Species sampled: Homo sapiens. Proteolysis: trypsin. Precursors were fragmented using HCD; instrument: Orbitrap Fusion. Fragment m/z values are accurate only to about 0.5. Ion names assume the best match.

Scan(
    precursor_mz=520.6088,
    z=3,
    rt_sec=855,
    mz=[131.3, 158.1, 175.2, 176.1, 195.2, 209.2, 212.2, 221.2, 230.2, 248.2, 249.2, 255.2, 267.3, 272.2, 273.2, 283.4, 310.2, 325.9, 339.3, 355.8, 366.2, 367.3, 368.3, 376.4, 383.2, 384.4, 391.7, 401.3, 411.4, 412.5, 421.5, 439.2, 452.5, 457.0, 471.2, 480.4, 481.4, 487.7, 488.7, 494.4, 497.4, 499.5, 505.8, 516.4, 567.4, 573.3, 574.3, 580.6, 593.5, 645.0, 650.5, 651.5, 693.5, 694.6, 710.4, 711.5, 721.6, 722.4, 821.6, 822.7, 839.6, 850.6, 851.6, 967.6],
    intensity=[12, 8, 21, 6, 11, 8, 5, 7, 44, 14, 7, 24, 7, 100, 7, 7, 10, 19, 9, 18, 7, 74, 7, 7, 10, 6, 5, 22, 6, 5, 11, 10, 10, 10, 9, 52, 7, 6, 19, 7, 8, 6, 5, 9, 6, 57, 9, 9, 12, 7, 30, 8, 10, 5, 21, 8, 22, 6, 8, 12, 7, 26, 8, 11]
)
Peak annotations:
y1: 175.2
y2: 272.2
y3: 401.3
y4: 516.4
y5: 573.3
y6: 710.4
y6++: 355.8
y7: 839.6
y9: 967.6
b1: 367.3
b2: 480.4
b3: 593.5
b4: 650.5
b4++: 325.9
b5: 721.6
b6: 850.6
b7++: 494.4
b9++: 580.6
b10++: 645.0
y1-NH3: 158.1
y2-NH3: 255.2
y3-H2O: 383.2
a1: 339.3
b11++ or a5: 693.5
b1 13C: 368.3
b2 13C: 481.4
y5 13C: 574.3
b4 13C: 651.5
y6 13C: 711.5
b5 13C: 722.4
b6 13C: 851.6
Proposed sequence: [+229.1629]-HLLGAEHGDEPR
Chance of being right: 99%
Next best: nothing close
Mods: a TMT 6/10/11-plex tag on the N-terminus | Molecular formula: C64[13C]4H107N20[15N]O21 | Monoisotopic mass: 1558.8055 Da | Share of listed intensity explained: 67% | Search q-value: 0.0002 | Species: Homo sapiens | Order not shown by the fragments: none